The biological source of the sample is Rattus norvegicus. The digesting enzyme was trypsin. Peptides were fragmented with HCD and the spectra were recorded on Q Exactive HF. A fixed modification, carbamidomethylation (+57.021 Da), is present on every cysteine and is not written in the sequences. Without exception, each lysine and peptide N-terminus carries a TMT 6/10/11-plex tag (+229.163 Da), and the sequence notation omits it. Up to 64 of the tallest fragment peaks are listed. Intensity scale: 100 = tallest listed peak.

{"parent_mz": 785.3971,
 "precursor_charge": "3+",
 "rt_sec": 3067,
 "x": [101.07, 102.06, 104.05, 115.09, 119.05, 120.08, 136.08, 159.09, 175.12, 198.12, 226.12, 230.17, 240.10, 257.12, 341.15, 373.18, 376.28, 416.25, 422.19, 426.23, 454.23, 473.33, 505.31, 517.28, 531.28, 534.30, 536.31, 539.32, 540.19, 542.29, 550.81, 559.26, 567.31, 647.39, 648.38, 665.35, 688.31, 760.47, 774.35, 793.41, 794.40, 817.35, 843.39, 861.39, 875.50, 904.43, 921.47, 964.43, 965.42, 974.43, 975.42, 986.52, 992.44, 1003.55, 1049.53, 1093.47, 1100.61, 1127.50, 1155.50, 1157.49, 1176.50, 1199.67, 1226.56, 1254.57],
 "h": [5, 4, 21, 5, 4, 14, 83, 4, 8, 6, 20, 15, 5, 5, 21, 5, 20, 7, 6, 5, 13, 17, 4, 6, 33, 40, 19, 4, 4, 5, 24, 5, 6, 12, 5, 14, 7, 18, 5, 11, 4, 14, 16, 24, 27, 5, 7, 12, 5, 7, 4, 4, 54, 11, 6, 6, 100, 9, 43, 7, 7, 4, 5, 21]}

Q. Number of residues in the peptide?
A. 18 residues long.

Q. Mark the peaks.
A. y9 = 1100.61; imm Y = 136.08; b7 = 992.44; b8 = 1155.50; y4 = 534.30; b2 = 531.28; y7 = 875.50; y9^2 = 550.81; b6 = 861.39; imm M = 104.05; b9 = 1254.57; internal PQD = 341.15; internal PQ = 226.12; y6 = 760.47; b6-18 = 843.39; intact tag = 230.17; internal PQDL = 454.23; y5 = 647.39; y8 = 1003.55; a8 = 1127.50; y1 = 175.12; b7-18 = 974.43; b1 = 416.25; internal PQ-28 = 198.12; internal PQDLL = 567.31; y4-17 = 517.28; imm Q = 101.07; y9-17^2 = 542.29; imm E = 102.06; b7-17 = 975.42; imm W = 159.09

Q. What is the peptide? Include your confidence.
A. WN[Deamidated]GEGSMYVPQDLLPVYR, very high, 99%

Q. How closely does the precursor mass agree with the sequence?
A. The calculated m/z equals 785.3945; accordingly, the error equals +3.4 ppm.

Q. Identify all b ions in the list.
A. b1, b2, b6, b7, b8 and b9.

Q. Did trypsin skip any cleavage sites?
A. The peptide contains none.